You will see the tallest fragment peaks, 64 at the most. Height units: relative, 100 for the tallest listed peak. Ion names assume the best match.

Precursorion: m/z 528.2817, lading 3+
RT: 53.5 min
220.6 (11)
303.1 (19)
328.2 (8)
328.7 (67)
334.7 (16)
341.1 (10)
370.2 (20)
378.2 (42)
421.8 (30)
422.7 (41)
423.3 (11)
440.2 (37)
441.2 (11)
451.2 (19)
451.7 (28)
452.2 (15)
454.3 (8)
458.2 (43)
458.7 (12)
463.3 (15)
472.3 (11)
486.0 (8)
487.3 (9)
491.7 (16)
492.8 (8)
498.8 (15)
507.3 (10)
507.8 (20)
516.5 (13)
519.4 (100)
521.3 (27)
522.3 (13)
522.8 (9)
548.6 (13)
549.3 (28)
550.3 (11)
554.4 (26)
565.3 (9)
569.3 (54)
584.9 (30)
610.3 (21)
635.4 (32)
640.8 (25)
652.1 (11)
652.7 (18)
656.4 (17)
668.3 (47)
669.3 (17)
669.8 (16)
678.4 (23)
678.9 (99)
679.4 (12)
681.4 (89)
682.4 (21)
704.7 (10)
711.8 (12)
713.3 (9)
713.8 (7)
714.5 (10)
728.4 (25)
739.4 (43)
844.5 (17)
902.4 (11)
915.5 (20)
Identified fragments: y3 = 303.1 | y4 = 440.2 | y4++ = 220.6 | y5 = 569.3 | y6 = 668.3 | y6++ = 334.7 | y7 = 739.4 | y7++ = 370.2 | y8 = 902.4 | y8++ = 451.7 | y9++ = 487.3 | b3 = 610.3 | b4 = 681.4 | b5 = 844.5 | b6 = 915.5 | b6++ = 458.2 | b7++ = 507.8 | b9++ = 640.8 | b10++ = 669.8 | y4 13C = 441.2 | b4 13C = 682.4
Possible peptides: {"(tmtpro)-AAYAYAVEHGAR": "99%"}
Precursor error: +0.5 ppm
Bonds covered: 8 of 11
Species: Streptomyces formicae
Residues the ladder does not order: A1-Y3, A11-R12

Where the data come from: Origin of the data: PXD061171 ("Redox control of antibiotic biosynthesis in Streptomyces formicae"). Organism(s): Streptomyces formicae. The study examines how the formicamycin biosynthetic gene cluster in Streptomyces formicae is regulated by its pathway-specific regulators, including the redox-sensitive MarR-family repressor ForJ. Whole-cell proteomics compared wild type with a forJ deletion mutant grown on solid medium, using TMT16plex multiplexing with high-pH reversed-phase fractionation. Recorded for this sample: material: whole-cell biomass; medium: SFM agar; time: 5 days growth. Enzyme: trypsin. Instrument: Orbitrap Eclipse (fragmentation by CID). MS2 resolution: low (0.5 m/z tolerance).